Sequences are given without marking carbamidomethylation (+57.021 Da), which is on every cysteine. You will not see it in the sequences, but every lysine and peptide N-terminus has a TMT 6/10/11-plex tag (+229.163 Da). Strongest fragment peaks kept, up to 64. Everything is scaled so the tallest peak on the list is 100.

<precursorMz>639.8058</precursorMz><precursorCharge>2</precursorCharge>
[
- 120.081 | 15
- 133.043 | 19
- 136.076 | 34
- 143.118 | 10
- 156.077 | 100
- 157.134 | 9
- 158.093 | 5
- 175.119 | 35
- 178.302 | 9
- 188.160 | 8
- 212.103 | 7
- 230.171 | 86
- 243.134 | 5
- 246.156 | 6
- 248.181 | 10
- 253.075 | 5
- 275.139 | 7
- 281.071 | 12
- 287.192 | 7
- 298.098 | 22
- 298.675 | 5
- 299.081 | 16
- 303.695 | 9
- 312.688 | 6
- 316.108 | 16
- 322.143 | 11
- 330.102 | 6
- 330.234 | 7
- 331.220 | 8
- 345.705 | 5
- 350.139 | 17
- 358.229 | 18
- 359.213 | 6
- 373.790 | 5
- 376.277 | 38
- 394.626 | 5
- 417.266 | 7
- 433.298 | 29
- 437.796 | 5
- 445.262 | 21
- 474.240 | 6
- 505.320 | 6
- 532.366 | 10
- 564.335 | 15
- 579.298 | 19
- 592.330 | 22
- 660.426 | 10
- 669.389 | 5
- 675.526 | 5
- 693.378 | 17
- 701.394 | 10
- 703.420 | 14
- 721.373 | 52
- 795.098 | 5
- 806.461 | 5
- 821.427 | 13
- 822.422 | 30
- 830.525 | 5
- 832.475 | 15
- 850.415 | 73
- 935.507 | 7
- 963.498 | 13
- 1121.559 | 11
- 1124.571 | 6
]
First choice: GASFEELCH (very high)
Mass error: +4.5 ppm
Bond coverage: 8 of 8
Marked peaks:
| m/z | ion |
|---|---|
| 120.081 | immonium F |
| 133.043 | immonium C(cam) |
| 156.077 | y1 |
| 230.171 | whole tag |
| 287.192 | b1 |
| 298.098 | y2-H2O |
| 316.108 | y2 |
| 330.234 | a2 |
| 358.229 | b2 |
| 417.266 | a3 |
| 445.262 | b3 |
| 564.335 | a4 |
| 592.330 | b4 |
| 693.378 | a5 |
| 721.373 | b5 |
| 822.422 | a6 |
| 850.415 | b6 |
| 935.507 | a7 |
| 963.498 | b7 |

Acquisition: The sample was prepared from Mus musculus. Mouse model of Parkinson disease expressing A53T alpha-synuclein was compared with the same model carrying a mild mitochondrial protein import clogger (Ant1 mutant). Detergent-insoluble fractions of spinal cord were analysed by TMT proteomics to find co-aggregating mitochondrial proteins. Experimental condition: material: spinal cord, Triton X-100 insoluble fraction; extract: 0.5% Triton X-100 insoluble fraction. Protein digestion was performed with trypsin. Spectra from Orbitrap Fusion Lumos.